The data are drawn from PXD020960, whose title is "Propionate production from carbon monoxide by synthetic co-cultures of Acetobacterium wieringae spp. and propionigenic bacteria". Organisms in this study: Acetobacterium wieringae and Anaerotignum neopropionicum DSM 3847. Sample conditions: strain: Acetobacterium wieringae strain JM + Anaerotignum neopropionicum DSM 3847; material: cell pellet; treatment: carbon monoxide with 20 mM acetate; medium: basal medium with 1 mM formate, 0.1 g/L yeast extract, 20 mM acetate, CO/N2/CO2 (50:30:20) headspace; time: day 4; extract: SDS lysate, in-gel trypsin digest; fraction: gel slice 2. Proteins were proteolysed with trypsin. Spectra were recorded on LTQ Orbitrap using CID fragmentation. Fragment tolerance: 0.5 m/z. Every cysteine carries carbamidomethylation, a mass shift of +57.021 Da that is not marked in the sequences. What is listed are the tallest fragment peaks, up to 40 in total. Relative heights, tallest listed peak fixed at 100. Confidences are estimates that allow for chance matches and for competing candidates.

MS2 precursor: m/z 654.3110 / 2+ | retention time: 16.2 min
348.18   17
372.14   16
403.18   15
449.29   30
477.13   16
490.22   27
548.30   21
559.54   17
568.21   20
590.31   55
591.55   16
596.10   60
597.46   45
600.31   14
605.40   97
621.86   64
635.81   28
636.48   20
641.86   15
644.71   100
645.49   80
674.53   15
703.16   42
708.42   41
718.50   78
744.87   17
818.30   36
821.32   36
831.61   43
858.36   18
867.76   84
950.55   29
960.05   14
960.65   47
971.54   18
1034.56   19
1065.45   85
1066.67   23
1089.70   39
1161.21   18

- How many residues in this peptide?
  It has 12 residues.

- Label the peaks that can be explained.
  {"348.18": "b3", "403.18": "y4", "449.29": "a4", "477.13": "b4", "490.22": "y5", "590.31": "b5", "605.40": "y6", "718.50": "y7", "831.61": "y8", "960.65": "y9", "1089.70": "y10"}

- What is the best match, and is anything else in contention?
  M(ox)AEELIDSGQAK - confident, 99%

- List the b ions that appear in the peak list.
  b3, b4 and b5.

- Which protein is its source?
  Anthranilate phosphoribosyltransferase (trpD, A0A5D0WWH6, Acetobacterium wieringae), residues 312 to 323.

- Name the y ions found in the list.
  y4, y5, y6, y7, y8, y9 and y10.